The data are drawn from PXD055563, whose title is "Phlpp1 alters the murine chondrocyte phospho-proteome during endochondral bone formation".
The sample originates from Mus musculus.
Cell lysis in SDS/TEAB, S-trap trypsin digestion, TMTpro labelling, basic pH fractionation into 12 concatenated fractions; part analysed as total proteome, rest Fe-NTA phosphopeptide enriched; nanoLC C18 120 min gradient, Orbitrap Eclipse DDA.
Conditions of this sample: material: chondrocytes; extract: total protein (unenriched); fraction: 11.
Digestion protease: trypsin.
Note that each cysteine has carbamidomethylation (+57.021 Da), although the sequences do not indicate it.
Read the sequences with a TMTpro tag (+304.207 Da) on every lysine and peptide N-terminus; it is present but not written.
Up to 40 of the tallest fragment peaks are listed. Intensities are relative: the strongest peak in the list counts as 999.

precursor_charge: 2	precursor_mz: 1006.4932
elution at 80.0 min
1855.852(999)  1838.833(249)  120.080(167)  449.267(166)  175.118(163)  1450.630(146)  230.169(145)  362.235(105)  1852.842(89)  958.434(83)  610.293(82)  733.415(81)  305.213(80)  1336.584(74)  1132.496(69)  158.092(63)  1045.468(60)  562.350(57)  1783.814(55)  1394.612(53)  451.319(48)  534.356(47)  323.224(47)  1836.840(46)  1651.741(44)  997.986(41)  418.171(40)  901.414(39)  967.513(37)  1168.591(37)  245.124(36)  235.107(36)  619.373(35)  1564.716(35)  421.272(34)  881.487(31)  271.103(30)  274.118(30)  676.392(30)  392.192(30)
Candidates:
1) GSLGGGFSSGGFSGGSFSR, firm, 99%
Cleavages seen: 13 of 18; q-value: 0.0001; Organism: Homo sapiens
Ions assigned: 120.08 (imm. F); 158.09 (y1-17); 175.12 (y1); 235.11 (internal-FS); 245.12 (y2-17); 305.21 (intact tag); 362.24 (b1); 392.19 (y3-17); 421.27 (a2); 449.27 (b2); 534.36 (a3); 562.35 (b3); 610.29 (y6); 619.37 (b4); 676.39 (b5); 733.42 (b6); 901.41 (y9); 958.43 (y10); 967.51 (b8); 997.99 (parent-17^2); 1045.47 (y11); 1132.50 (y12); 1168.59 (b11); 1336.58 (y14); 1450.63 (y16)